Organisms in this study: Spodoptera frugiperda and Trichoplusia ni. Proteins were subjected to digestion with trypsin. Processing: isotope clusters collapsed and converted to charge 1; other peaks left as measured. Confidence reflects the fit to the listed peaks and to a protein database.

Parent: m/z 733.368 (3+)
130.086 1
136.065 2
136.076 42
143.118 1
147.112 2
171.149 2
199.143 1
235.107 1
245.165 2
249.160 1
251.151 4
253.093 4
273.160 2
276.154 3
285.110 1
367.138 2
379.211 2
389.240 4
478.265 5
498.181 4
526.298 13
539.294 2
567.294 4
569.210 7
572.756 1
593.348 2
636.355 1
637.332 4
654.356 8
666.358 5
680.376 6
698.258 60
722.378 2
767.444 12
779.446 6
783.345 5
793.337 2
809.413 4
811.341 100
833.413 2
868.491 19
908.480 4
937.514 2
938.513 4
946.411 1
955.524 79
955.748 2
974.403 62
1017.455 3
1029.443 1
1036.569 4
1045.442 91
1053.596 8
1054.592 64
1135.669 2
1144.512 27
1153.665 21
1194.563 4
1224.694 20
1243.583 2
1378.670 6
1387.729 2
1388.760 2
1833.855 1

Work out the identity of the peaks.
ion	m/z
y(1)	147.112
y(2)	276.154
y(3)	389.240
y(4)	526.298
y(5)	654.356
y(6)	767.444
y(7)	868.491
y(8)	955.524
y(8)^2	478.265
y(9)	1054.592
y(10)	1153.665
y(11)	1224.694
b(2)	253.093
b(3)	367.138
b(4)	498.181
b(5)	569.210
b(5)^2	285.110
b(6)	698.258
b(7)	811.341
b(8)	974.403
b(9)	1045.442
b(10)	1144.512
b(10)^2	572.756
b(11)	1243.583
y(1)-NH3	130.086
y(5)-NH3	637.332
y(8)-H2O	937.514
y(9)-H2O	1036.569
b(7)-H2O	793.337
a(7)	783.345
a(8)	946.411
internal VV-CO	171.149
internal VV	199.143
internal YA	235.107
internal HL	251.151
internal LQH	379.211
Imm-Y	136.076

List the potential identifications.
HDNMAELYAVVSTLQHLEK (0.99)